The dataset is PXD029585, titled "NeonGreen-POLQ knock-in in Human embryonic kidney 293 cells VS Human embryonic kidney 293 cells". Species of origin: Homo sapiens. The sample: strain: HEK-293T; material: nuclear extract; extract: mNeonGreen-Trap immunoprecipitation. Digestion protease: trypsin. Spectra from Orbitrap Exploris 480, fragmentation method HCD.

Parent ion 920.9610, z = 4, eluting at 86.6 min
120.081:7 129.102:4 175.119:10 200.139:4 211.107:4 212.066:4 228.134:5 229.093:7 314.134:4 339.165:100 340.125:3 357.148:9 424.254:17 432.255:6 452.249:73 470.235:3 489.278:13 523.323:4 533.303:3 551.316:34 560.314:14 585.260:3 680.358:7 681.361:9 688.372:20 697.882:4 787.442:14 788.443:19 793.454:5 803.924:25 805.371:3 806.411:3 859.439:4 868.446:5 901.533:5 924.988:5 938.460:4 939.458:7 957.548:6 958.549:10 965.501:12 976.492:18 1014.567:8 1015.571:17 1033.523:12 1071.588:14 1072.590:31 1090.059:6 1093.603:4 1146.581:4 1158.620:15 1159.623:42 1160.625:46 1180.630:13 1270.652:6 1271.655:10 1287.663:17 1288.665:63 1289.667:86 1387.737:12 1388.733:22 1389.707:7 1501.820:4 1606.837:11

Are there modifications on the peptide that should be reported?
None.

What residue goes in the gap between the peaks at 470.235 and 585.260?
The difference is 115.025, which corresponds to aspartate (D), residue mass 115.027.

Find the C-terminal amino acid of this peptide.
It is arginine (R).

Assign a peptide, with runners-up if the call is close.
NNQLDPTSKEDFLNICIEPDTISKGDFITIGSR
P(correct): 99%

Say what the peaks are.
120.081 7 immonium F
129.102 4 ?
175.119 10 y1
200.139 4 ?
211.107 4 ?
212.066 4 b2-NH3
228.134 5 ?
229.093 7 b2
314.134 4 ?
339.165 100 ?
340.125 3 b3-NH3
357.148 9 b3
424.254 17 ?
432.255 6 y4
452.249 73 ?
470.235 3 b4
489.278 13 ?
523.323 4 ?
533.303 3 y5
551.316 34 ?
560.314 14 ?
585.260 3 b5
680.358 7 ?
681.361 9 ?
688.372 20 ?
697.882 4 y13++
787.442 14 ?
788.443 19 ?
793.454 5 y7
803.924 25 y15++
805.371 3 ?
806.411 3 ?
859.439 4 y16-H2O++
868.446 5 y16++
901.533 5 ?
924.988 5 y17++
938.460 4 ?
939.458 7 ?
957.548 6 ?
958.549 10 ?
965.501 12 y9
976.492 18 y18++
1014.567 8 ?
1015.571 17 ?
1033.523 12 ?
1071.588 14 ?
1072.590 31 ?
1090.059 6 y20++
1093.603 4 y10
1146.581 4 ?
1158.620 15 ?
1159.623 42 ?
1160.625 46 ?
1180.630 13 y11
1270.652 6 ?
1271.655 10 ?
1287.663 17 ?
1288.665 63 ?
1289.667 86 ?
1387.737 12 ?
1388.733 22 ?
1389.707 7 ?
1501.820 4 ?
1606.837 11 y15